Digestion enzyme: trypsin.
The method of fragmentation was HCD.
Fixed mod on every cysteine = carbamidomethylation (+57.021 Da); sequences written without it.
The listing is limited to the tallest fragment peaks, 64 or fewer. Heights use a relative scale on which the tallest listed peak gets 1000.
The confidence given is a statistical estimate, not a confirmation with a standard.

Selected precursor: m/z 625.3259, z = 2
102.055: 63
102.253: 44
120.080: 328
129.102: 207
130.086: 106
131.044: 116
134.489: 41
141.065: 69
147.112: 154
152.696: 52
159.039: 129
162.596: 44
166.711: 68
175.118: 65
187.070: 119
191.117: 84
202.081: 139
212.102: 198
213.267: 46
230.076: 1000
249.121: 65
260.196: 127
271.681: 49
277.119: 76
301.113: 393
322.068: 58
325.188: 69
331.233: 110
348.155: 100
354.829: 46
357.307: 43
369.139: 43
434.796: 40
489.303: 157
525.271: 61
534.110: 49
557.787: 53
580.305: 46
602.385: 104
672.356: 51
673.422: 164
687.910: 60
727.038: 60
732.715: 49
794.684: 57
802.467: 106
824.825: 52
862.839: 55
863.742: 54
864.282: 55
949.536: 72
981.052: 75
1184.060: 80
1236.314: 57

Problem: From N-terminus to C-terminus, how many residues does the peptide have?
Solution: Length: 12 residues.

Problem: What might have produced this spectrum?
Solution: [+43.0058]-DAAFEALGTALK - 99%

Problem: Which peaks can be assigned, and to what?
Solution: 102.055: imm(E); 120.080: imm(F); 129.102: y1-H2O; 130.086: y1-NH3; 131.044: a1; 147.112: y1; 159.039: b1; 202.081: a2; 230.076: b2; 249.121: internal FE-CO; 260.196: y2; 277.119: internal FE; 301.113: b3; 331.233: y3; 348.155: internal AFE; 489.303: y5; 602.385: y6; 673.422: y7; 802.467: y8; 949.536: y9